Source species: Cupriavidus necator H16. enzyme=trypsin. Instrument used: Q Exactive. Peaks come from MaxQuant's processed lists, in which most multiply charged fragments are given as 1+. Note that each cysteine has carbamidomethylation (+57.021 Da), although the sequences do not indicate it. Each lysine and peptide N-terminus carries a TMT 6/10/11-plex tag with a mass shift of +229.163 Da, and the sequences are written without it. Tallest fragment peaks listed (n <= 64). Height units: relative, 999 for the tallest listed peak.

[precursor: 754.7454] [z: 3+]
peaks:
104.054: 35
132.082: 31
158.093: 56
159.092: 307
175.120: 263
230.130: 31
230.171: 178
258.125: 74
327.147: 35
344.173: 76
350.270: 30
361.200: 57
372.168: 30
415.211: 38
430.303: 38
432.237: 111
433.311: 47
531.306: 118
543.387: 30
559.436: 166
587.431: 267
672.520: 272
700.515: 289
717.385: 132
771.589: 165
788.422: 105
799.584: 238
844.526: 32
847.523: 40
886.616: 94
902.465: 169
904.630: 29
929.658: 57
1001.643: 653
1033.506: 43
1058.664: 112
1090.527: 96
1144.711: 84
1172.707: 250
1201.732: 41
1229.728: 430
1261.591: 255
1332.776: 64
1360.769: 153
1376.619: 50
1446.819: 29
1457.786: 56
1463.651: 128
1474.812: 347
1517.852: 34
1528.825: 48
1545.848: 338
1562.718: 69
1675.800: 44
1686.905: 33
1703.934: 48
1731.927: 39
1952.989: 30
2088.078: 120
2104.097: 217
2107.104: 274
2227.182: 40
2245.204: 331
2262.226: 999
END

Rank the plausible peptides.
* KIVSDGNGMNAWVAWR [99%]

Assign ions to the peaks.
ion	m/z
imm M	104.054
y1-NH3+	158.093
imm W	159.092
y1+	175.120
int. AW-CO	230.130
whole tag	230.171
int. AW	258.125
y2-NH3+	344.173
y2+	361.200
int. NAW	372.168
y3-NH3+	415.211
y3+	432.237
y4+	531.306
a1+	559.436
b1+	587.431
a2+	672.520
b2+	700.515
y5+	717.385
a3+	771.589
y6+	788.422
b3+	799.584
b4+	886.616
y7+	902.465
b5+	1001.643
y8+	1033.506
b6+	1058.664
y9+	1090.527
a7+	1144.711
b7+	1172.707
a8+	1201.732
b8+	1229.728
y11+	1261.591
a9+	1332.776
b9+	1360.769
y12+	1376.619
a10+	1446.819
b10-NH3+	1457.786
y13+	1463.651
b10+	1474.812
a11+	1517.852
b11-NH3+	1528.825
b11+	1545.848
y14+	1562.718
y15+	1675.800
a12+	1703.934
b12+	1731.927
p+	2262.226

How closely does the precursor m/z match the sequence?
That is an error of -0.1 ppm, since the calculated m/z is 754.7454.

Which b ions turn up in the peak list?
b1, b2, b3, b4, b5, b6, b7, b8, b9, b10, b11 and b12.

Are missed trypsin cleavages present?
The number of missed sites is 1: after K1.

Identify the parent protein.
Lysozyme C (LYZ, P00698, Gallus gallus), residues 115 to 130.